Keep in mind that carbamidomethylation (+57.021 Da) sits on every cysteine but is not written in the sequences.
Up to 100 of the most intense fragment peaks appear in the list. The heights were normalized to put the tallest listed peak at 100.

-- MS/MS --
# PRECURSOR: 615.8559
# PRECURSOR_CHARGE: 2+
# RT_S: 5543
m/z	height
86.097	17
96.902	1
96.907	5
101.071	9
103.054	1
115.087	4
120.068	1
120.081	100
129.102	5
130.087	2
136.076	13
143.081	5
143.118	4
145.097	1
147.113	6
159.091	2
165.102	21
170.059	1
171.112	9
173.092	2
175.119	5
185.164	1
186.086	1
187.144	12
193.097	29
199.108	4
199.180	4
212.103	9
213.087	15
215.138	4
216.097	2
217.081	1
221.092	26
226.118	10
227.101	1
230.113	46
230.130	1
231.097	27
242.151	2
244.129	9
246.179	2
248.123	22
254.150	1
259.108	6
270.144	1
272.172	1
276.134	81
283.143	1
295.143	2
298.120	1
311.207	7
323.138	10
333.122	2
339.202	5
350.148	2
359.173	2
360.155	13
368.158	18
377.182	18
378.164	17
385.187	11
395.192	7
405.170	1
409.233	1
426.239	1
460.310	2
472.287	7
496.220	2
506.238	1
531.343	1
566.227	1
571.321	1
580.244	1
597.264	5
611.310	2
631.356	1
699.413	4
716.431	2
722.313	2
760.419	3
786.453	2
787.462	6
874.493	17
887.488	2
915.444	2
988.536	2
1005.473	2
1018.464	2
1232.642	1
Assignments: 147.113: y1 +K | 246.179: y2 +V | 460.310: y4 +TI | 531.343: y5 +A | 716.431: y7 +NA | 787.462: y8 +A | 874.493: y9 +S | 143.081: b2 +AA | 244.129: b3 +T | 129.102: y1-18 | 130.087: y1-17 | 699.413: y7-17 | 571.321: y12-18(2+) | 226.118: b3-18 | 339.202: b4-18 | 426.239: b5-18 | 611.310: b7-18 | 115.087: a2 | 86.097: imm. L/I
Call: AATISANAATIVK 90%
Calculated mass: 1229.6980 Da
Precursor error: -0.6 ppm
Explained intensity: 14%
Stretches of unproven order: N7-A8, T10-I11

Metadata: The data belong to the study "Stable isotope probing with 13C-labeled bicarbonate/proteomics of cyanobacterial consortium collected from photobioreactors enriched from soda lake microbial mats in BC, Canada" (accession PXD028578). Conditions of this sample: organism: cyanobacterial consortium (Candidatus Phormidium alkaliphilum with heterotrophic bacteria); material: cell pellet; treatment: 13C-bicarbonate (2% 13C); setting: stirred photobioreactor, 16:8 h light:dark. Peptides were generated by digestion with trypsin. For these measurements the instrument was Q Exactive and fragmentation was done by HCD.